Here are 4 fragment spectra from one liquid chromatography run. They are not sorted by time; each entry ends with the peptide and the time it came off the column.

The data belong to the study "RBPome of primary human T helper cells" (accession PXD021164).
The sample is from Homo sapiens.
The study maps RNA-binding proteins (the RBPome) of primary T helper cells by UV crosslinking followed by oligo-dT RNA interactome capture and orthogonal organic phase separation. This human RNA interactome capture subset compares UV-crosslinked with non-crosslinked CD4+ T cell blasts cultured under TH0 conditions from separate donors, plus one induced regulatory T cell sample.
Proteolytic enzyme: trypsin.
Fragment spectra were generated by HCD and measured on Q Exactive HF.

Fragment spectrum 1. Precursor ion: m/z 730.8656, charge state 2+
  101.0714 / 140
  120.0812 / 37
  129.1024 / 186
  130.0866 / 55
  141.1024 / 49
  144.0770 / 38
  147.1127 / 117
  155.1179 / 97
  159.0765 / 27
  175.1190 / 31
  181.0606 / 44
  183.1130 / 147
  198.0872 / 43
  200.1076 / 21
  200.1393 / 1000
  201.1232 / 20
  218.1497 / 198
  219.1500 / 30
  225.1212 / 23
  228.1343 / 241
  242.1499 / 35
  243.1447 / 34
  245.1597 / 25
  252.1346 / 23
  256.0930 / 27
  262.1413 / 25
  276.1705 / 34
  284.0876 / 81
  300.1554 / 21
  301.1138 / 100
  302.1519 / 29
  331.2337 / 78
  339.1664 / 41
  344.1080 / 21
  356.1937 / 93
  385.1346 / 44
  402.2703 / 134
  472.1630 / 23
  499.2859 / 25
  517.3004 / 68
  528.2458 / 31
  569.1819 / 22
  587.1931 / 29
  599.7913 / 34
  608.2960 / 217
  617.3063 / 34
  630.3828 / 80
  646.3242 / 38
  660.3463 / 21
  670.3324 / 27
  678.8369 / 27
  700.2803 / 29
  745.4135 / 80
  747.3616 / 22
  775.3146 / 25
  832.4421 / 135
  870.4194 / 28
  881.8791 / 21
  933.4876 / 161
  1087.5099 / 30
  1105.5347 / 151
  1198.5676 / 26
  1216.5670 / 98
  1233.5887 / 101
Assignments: 147.1127 is y1 +K, 218.1497 is y2 +A, 331.2337 is y3 +I, 402.2703 is y4 +A, 517.3004 is y5 +D, 630.3828 is y6 +L, 745.4135 is y7 +D, 832.4421 is y8 +S, 933.4876 is y9 +T, 1105.5347 is y10 +D[+57.0215], 1233.5887 is y11 +Q, 617.3063 is y11^2+, 228.1343 is b2 +NI, 356.1937 is b3 +Q, 528.2458 is b4 +D[+57.0215], 129.1024 is y1-H2O, 130.0866 is y1-NH3, 201.1232 is y2-NH3, 499.2859 is y5-H2O, 1216.5670 is y11-NH3, 608.2960 is y11-H2O^2+, 339.1664 is b3-NH3, 200.1393 is a2, 242.1499 is int(IQ), 300.1554 is int(LDA), 301.1138 is int(QD[+57.0215]), 101.0714 is imm. Q
Best match: NIQD[+57.0215]TSDLDAIAK
Confidence: 90%
Next best: -
Eluted at 67.8 min

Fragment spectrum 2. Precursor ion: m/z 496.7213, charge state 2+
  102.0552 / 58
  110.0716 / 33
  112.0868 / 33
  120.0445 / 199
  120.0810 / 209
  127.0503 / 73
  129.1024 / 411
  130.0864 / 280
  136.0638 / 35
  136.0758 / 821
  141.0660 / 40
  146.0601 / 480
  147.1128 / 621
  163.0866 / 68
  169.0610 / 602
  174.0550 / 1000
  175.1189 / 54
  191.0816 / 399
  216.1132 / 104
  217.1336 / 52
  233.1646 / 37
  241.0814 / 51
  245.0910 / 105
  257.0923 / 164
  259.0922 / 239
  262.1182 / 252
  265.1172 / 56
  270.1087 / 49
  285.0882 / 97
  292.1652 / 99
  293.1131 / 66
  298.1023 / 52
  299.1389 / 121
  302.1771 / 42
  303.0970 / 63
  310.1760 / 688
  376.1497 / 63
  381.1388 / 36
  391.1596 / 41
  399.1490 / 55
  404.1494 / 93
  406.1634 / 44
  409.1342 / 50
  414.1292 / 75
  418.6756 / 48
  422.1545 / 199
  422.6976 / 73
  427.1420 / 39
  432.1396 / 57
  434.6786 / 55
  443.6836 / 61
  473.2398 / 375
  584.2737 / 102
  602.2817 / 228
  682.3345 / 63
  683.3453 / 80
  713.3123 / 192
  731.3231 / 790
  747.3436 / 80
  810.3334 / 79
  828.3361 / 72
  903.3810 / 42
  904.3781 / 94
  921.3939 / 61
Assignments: 147.1128 is y1 +K, 310.1760 is y2 +Y, 473.2398 is y3 +Y, 602.2817 is y4 +E, 731.3231 is y5 +E, 921.3939 is y6 +W[+3.9949], 262.1182 is b2 +AW[+3.9949], 391.1596 is b3 +E, 129.1024 is y1-H2O, 130.0864 is y1-NH3, 292.1652 is y2-H2O, 584.2737 is y4-H2O, 713.3123 is y5-H2O, 903.3810 is y6-H2O, 904.3781 is y6-NH3, 241.0814 is int(EE-H2O), 259.0922 is int(EE), 265.1172 is int(EY-CO), 293.1131 is int(EY), 422.1545 is int(EEY), 102.0552 is imm. E, 136.0758 is imm. Y
Best match: AW[+3.9949]EEYYK
Confidence: 90%
Next best: -
Eluted at 60.9 min

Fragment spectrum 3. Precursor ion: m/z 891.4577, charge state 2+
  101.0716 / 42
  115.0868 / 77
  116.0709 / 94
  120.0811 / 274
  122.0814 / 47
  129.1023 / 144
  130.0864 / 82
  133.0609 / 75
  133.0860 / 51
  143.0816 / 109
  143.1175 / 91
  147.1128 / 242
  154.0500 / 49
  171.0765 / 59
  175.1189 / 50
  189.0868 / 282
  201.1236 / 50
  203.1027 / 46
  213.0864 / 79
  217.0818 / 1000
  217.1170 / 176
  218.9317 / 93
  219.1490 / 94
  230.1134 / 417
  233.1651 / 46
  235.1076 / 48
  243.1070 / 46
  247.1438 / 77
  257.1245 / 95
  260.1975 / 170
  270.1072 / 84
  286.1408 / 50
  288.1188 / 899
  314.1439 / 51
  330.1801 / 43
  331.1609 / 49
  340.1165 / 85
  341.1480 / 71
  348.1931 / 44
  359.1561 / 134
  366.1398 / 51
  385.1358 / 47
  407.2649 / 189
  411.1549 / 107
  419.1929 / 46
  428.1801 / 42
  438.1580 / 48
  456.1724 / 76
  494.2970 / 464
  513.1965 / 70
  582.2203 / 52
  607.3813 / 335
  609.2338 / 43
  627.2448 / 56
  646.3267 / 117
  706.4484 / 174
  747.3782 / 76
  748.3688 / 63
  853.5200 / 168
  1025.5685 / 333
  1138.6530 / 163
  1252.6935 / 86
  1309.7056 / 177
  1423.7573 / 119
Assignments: 147.1128 is y1 +K, 260.1975 is y2 +L, 407.2649 is y3 +F, 494.2970 is y4 +S, 607.3813 is y5 +L, 706.4484 is y6 +V, 853.5200 is y7 +F, 1025.5685 is y8 +D[+57.0215], 1138.6530 is y9 +L, 1252.6935 is y10 +N, 1309.7056 is y11 +G, 1423.7573 is y12 +N, 217.0818 is b2 +SE, 288.1188 is b3 +A, 359.1561 is b4 +A, 129.1023 is y1-H2O, 130.0864 is y1-NH3, 270.1072 is b3-H2O, 341.1480 is b4-H2O, 456.1724 is b5-NH3, 513.1965 is b6-NH3, 189.0868 is a2, 331.1609 is a4, 115.0868 is int(AA-CO), 143.0816 is int(AA), 201.1236 is int(LS), 219.1490 is int(FV-CO), 235.1076 is int(SF), 243.1070 is int(ANG), 247.1438 is int(FV), 257.1245 is int(AAN), 286.1408 is int(LD[+57.0215]), 314.1439 is int(AANG), 330.1801 is int(LSF-H2O), 348.1931 is int(LSF), 419.1929 is int(D[+57.0215]FV), 120.0811 is imm. F
Best match: SEAANGNLD[+57.0215]FVLSFLK
Confidence: 90%
Next best: -
Eluted at 106.6 min

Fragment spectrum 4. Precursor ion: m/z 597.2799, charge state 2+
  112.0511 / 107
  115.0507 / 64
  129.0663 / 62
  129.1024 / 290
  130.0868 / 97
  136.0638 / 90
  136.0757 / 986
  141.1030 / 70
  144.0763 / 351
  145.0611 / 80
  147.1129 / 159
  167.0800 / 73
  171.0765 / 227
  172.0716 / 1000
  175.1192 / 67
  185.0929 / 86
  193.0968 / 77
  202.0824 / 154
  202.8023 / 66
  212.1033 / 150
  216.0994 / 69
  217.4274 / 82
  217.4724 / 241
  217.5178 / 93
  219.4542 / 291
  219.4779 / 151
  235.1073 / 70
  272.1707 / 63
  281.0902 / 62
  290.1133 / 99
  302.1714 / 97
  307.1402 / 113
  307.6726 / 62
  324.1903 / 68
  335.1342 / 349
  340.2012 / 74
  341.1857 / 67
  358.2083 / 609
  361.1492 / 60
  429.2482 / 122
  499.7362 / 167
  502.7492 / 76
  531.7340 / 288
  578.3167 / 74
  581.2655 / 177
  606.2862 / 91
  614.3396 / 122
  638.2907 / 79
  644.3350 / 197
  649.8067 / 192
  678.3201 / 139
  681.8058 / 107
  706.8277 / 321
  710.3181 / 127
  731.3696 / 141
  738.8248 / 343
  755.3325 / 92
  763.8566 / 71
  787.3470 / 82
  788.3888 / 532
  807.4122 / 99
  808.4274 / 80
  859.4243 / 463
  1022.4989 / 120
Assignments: 147.1129 is y1 +K, 358.2083 is y3 +PN, 429.2482 is y4 +A, 644.3350 is y6 +SQ, 731.3696 is y7 +S, 788.3888 is y8 +G, 859.4243 is y9 +A, 1022.4989 is y10 +Y, 115.0507 is b1 +[+57.0215]-G, 172.0716 is b2 +G, 335.1342 is b3 +Y, 129.1024 is y1-H2O, 130.0868 is y1-NH3, 341.1857 is y3-NH3, 502.7492 is y10-H2O^2+, 144.0763 is a2, 307.1402 is a3, 129.0663 is int(AG), 145.0611 is int(GS), 212.1033 is int(PN), 216.0994 is int(SQ), 235.1073 is int(YA), 136.0757 is imm. Y
Best match: [+57.0215]-GGYAGSSQAPNK
Confidence: 85%
Next best: -
Eluted at 24.6 min